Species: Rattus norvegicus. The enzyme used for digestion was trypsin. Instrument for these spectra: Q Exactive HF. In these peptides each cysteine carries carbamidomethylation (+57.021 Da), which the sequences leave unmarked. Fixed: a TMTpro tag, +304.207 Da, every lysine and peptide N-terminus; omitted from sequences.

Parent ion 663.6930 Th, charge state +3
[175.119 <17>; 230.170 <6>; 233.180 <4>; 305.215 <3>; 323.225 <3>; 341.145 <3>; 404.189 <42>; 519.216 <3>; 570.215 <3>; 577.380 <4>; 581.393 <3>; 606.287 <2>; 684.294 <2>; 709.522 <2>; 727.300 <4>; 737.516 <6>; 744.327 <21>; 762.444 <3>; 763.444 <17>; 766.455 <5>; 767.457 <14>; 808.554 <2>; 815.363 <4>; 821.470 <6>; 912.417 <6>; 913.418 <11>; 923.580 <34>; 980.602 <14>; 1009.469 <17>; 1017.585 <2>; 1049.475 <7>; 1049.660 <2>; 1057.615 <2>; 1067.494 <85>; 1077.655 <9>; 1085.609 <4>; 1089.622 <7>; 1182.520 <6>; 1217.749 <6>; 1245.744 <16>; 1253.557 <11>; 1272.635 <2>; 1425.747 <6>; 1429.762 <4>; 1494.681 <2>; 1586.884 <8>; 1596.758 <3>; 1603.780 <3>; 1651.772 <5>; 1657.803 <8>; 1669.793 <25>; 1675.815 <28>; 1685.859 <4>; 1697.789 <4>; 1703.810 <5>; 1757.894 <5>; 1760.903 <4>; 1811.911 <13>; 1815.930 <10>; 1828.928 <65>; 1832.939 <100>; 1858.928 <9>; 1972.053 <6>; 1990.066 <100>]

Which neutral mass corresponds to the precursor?
Subtract 1.00728 from the m/z and multiply the result by 3: 1988.057 Da.

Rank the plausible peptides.
1) KADGPPAPQDGGDR (confident, 99%)

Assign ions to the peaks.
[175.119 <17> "y1"; 230.170 <6> "?"; 233.180 <4> "?"; 305.215 <3> "intact tag"; 323.225 <3> "?"; 341.145 <3> "internal PQD"; 404.189 <42> "y4"; 519.216 <3> "y5"; 570.215 <3> "internal PQDGGD"; 577.380 <4> "?"; 581.393 <3> "?"; 606.287 <2> "internal PPAPQD"; 684.294 <2> "?"; 709.522 <2> "a1"; 727.300 <4> "y7-NH3"; 737.516 <6> "b1"; 744.327 <21> "y7"; 762.444 <3> "?"; 763.444 <17> "?"; 766.455 <5> "?"; 767.457 <14> "?"; 808.554 <2> "b2"; 815.363 <4> "y8"; 821.470 <6> "?"; 912.417 <6> "y9"; 913.418 <11> "?"; 923.580 <34> "b3"; 980.602 <14> "b4"; 1009.469 <17> "y10"; 1017.585 <2> "?"; 1049.475 <7> "?"; 1049.660 <2> "a5"; 1057.615 <2> "?"; 1067.494 <85> "?"; 1077.655 <9> "b5"; 1085.609 <4> "?"; 1089.622 <7> "?"; 1182.520 <6> "?"; 1217.749 <6> "a7"; 1245.744 <16> "b7"; 1253.557 <11> "?"; 1272.635 <2> "?"; 1425.747 <6> "?"; 1429.762 <4> "?"; 1494.681 <2> "?"; 1586.884 <8> "?"; 1596.758 <3> "?"; 1603.780 <3> "?"; 1651.772 <5> "?"; 1657.803 <8> "?"; 1669.793 <25> "?"; 1675.815 <28> "?"; 1685.859 <4> "?"; 1697.789 <4> "?"; 1703.810 <5> "?"; 1757.894 <5> "?"; 1760.903 <4> "?"; 1811.911 <13> "?"; 1815.930 <10> "?"; 1828.928 <65> "?"; 1832.939 <100> "?"; 1858.928 <9> "?"; 1972.053 <6> "?"; 1990.066 <100> "?"]

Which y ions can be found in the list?
y1, y4, y5, y7, y8, y9 and y10.